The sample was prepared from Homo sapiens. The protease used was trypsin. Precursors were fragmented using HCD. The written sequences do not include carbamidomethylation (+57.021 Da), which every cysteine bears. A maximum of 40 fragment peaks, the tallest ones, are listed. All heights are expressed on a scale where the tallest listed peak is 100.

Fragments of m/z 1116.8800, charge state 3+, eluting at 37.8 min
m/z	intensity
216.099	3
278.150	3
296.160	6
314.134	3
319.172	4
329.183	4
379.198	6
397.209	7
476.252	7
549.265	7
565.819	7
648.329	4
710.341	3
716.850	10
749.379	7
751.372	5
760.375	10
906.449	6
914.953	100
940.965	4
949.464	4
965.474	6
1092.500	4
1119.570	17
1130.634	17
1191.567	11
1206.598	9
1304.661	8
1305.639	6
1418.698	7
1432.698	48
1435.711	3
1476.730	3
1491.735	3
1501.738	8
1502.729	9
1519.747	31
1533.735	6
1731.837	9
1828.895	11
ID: KAEFPSSGSNSVLNTPPTTPESPSSVTVTEGSR as its M+1 isotope (prob. 90%)
PTMs: none; Backbone bonds with an ion: 16 of 32; From protein: AT-rich interactive domain-containing protein 4B (ARID4B, Q4LE39); Location: 1008-1040; Species: Homo sapiens; Residues the ladder does not order: K1-E3, P5-S11, P17-T18, P20-E21, P23-V26, T29-E30, G31-R33
Fragment matches:
319.172,y3
549.265,y5
648.329,y6
749.379,y7
1119.570,y11
1206.598,y12
1432.698,y14
716.850,y14 2+
1533.735,y15
1731.837,y17
1828.895,y18
914.953,y18 2+
965.474,y19 2+
329.183,b3
476.252,b4
1092.500,b11
1191.567,b12
1304.661,b13
1418.698,b14
1519.747,b15
760.375,b15 2+
216.099,y4-NH3 2+
906.449,y18-NH3 2+
278.150,b5-H2O 2+
1501.738,b15-H2O
1502.729,b15-NH3
751.372,b15-H2O 2+
949.464,b19-H2O 2+
296.160,internal-TPP
314.134,internal-PES
397.209,internal-TPPT